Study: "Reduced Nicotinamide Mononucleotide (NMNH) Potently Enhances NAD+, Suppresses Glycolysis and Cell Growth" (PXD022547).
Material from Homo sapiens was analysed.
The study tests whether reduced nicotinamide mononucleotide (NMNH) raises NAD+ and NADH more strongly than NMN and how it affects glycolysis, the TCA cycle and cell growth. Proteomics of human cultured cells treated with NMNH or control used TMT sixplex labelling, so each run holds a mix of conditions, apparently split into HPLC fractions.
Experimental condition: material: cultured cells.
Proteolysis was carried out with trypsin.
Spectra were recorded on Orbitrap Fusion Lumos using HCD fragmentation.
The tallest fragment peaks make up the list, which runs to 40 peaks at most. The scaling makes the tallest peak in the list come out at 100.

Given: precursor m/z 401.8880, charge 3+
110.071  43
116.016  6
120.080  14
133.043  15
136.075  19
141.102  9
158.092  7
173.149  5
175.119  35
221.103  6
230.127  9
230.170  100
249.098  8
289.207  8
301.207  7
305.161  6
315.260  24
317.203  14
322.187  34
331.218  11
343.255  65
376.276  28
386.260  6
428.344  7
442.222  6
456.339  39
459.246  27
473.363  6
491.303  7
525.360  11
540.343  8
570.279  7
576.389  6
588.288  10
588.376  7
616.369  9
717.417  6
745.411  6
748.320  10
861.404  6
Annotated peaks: {"175.119": "y1 +R", "322.187": "y2 +F", "459.246": "y3 +H", "230.127": "y3++", "588.288": "y4 +E", "748.320": "y5 +C[Carbamidomethyl]", "861.404": "y6 +L", "343.255": "b1 +[TMT6plex]-L", "456.339": "b2 +L", "616.369": "b3 +C[Carbamidomethyl]", "745.411": "b4 +E", "158.092": "y1-NH3", "305.161": "y2-NH3", "442.222": "y3-NH3", "570.279": "y4-H2O", "315.260": "a1", "428.344": "a2", "588.376": "a3", "717.417": "a4", "110.071": "H immonium", "120.080": "F immonium", "133.043": "C(cam) immonium", "230.170": "cleaved tag"}
Peptide call: [TMT6plex]-LLC[Carbamidomethyl]EHFR
ID confidence: 99%
Modifications: a TMT 6/10/11-plex tag on the N-terminus and carbamidomethylation on C3 | Chemical formula: C51[13C]4H87N14[15N]O13S | Calculated monoisotopic mass: 1202.6433 Da | Explained intensity: 75% | Measured neutral mass: 1202.642 Da | Order not fixed by the main ion series: none